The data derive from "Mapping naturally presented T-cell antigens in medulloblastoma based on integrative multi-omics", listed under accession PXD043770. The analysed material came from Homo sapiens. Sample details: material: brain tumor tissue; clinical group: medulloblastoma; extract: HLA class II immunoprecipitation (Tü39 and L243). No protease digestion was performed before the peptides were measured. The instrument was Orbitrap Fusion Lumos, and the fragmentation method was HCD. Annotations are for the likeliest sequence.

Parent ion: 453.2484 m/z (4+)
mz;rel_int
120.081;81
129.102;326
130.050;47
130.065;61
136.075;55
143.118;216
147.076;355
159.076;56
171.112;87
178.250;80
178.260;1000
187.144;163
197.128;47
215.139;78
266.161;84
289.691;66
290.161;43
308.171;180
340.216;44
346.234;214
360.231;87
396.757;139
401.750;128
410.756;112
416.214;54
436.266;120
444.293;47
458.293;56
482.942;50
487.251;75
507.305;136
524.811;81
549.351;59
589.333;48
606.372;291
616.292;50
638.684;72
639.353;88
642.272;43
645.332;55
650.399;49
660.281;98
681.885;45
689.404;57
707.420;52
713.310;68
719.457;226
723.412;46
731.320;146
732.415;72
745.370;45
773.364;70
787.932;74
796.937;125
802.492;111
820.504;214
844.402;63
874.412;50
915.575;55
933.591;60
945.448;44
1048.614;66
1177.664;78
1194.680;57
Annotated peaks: {"143.118": "a_2", "147.076": "y_2", "159.076": "GT internal", "171.112": "b_2", "187.144": "LT-CO internal", "197.128": "LT-H2O internal", "215.139": "LT internal", "266.161": "HK internal", "290.161": "b_3-H2O", "308.171": "b_3", "360.231": "b_7++", "401.750": "b_8-H2O++", "410.756": "b_8++", "416.214": "EKGT internal", "436.266": "b_4", "458.293": "b_9-H2O++", "507.305": "b_5", "524.811": "b_10++", "589.333": "b_11++", "606.372": "b_6", "616.292": "y_7-NH3", "681.885": "b_13++", "719.457": "b_7", "723.412": "b_14-H2O++", "732.415": "b_14++", "787.932": "b_15-H2O++", "796.937": "b_15++", "802.492": "b_8-H2O", "820.504": "b_8", "915.575": "b_9-H2O", "933.591": "b_9", "1048.614": "b_10", "1177.664": "b_11"}
Suggested sequence: AVHKAVLTIDEKGTEAAG
Conf.: very high, 99%
Mods: none; Calculated mass: 1808.9632 Da; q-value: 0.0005; Species: Homo sapiens; Measured neutral mass: 1808.964 Da; Stretches of unproven order: A1-V2, K12-G13, A17-G18